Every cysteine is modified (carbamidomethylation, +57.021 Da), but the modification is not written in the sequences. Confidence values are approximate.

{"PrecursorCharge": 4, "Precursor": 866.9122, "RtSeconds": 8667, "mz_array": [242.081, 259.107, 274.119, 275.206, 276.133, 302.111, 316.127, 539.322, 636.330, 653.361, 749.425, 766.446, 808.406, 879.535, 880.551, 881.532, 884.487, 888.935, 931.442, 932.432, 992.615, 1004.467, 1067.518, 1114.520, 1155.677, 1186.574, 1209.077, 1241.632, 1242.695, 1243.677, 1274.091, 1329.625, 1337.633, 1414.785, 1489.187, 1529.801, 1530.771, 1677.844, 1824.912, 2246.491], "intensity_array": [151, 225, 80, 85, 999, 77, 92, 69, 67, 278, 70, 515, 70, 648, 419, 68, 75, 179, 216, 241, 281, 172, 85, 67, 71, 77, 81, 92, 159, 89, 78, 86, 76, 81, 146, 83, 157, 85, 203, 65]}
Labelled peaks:
- 275.206: y2
- 539.322: y4
- 653.361: y5
- 766.446: y6
- 879.535: y7
- 992.615: y8
- 1155.677: y9
- 1242.695: y10
- 1414.785: y12
- 1529.801: y13
- 1337.633: y22^2+
- 276.133: b2
- 636.330: y5-17
- 749.425: y6-17
- 259.107: b2-17
- 274.119: int DW-28
- 302.111: int DW
- 316.127: int WE
Peptide call: FQITDWEEEDYGKFFDGDSYIILNTYKK
ID confidence: fairly high, 90%
Modified residues: none
Theoretical neutral mass: 3463.6136 Da
Precursor error: +1.8 ppm
Bond coverage: 12 of 27
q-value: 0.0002
Species: Mytilus edulis
Observed mass: 3463.620 Da

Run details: The sample comes from Mytilus edulis. Sample conditions: material: digestive gland mitochondria; extract: phosphoprotein enrichment; treatment: hypoxia-reoxygenation (10 min anoxia, 15 min reoxygenation). Protease for the digest: trypsin. The instrument in this experiment was Q Exactive.